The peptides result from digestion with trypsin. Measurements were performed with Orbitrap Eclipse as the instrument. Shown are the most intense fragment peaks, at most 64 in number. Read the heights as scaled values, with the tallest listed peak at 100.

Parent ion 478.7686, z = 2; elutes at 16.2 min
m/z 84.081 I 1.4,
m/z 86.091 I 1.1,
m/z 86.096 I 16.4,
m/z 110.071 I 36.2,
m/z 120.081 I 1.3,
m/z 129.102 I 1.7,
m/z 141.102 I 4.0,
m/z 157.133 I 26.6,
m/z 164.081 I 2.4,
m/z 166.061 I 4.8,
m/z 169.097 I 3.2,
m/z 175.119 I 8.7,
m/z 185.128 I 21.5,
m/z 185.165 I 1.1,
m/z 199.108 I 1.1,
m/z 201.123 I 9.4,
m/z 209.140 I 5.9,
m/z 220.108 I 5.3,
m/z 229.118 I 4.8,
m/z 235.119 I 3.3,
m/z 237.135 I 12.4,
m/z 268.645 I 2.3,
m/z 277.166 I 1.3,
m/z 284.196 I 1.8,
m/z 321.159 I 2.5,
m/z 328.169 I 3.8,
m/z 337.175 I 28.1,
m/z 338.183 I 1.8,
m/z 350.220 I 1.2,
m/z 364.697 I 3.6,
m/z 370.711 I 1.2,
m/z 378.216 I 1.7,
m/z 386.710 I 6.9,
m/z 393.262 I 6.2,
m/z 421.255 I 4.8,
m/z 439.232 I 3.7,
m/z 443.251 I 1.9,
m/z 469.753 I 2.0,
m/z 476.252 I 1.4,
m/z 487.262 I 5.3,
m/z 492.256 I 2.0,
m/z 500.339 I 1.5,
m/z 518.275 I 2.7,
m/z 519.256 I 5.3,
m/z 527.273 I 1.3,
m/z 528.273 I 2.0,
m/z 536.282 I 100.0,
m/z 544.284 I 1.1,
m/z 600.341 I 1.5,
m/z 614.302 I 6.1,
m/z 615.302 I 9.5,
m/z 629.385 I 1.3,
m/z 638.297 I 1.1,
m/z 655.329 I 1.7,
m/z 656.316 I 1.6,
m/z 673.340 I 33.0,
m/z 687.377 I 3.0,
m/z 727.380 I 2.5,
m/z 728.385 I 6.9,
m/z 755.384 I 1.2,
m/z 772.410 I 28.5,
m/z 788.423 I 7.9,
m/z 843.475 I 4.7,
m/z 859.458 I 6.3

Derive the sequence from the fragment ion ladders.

Neutral mass 955.523 Da (precursor m/z 478.7686, 2+).

The y series is read from the C-terminus and starts from water plus a proton (19.018):
y1 175.119: +156.101 = R
y2 338.183: +163.064 = Y
y3 439.232: +101.049 = T
y4 536.282: +97.050 = P
y5 673.340: +137.058 = H
y6 772.410: +99.070 = V
From: last y ion; to: whole peptide (MH+); difference: 184.12 = a gap that may be A + L/I (this step gives no order)

b ladder as read from the N-terminus, with a proton (1.007) as the base:
b2 185.128: +184.121 = a gap that may be A + L/I (this step gives no order)
b3 284.196: +99.068 = V
b4 421.255: +137.059 = H

Partial sequence: (184.121 Da)VHPTYR.

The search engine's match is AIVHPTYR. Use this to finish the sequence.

184.121 Da is AI, whose residues add up to 184.121.
The whole peptide comes to 955.524 Da, against 955.523 measured.

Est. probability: 99%
Identified fragments: 536.28 (y4) | 110.07 (imm. H) | 673.34 (y5) | 772.41 (y6) | 337.18 (y5^2) | 157.13 (a2) | 185.13 (b2) | 86.10 (imm. L/I) | 237.14 (internal VH) | 175.12 (y1) | 386.71 (y6^2) | 393.26 (a4) | 209.14 (internal VH-CO) | 519.26 (y4-NH3) | 421.26 (b4) | 328.17 (y5-H2O^2) | 439.23 (y3) | 235.12 (internal HP) | 518.28 (y4-H2O) | 321.16 (y2-NH3) | 268.65 (y4^2) | 443.25 (y7^2) | 338.18 (y2) | 284.20 (b3) | 655.33 (y5-H2O) | 656.32 (y5-NH3) | 350.22 (internal IVH) | 755.38 (y6-NH3) | 199.11 (internal PT)